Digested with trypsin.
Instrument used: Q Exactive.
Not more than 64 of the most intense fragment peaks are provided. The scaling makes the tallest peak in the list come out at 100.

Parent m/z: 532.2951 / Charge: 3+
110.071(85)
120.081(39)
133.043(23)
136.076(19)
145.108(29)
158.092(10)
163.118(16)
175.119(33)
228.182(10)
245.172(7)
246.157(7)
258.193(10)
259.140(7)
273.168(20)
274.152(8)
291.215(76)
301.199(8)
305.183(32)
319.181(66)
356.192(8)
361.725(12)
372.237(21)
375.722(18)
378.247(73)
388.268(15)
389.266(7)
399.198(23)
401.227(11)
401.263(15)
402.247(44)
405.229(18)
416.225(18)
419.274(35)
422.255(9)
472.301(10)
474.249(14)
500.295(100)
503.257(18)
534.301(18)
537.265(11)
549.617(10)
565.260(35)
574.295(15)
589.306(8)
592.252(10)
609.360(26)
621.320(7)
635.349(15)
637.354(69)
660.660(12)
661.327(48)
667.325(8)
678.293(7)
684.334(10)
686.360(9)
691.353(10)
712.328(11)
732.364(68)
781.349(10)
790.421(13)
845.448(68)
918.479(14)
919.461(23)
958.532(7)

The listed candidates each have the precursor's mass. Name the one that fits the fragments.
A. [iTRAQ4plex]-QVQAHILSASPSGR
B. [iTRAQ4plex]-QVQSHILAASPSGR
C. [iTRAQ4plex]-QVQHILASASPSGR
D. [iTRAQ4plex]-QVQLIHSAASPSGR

C ([iTRAQ4plex]-QVQHILASASPSGR). Matched b and y ions per candidate: 8 for A, 7 for B, 14 for C and 8 for D.

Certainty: high
Annotation: y1 175.119, y4 416.225, y5 503.257, y6 574.295, y7 661.327, y8 732.364, y9 845.448, y10 958.532, b1 273.168, b2 372.237, b3 500.295, b4 637.354, b4++ 319.181, b5++ 375.722, y1-NH3 158.092, y4-NH3 399.198, a1 245.172, a3 472.301, a4 609.360, Imm-H 110.071, whole tag 145.108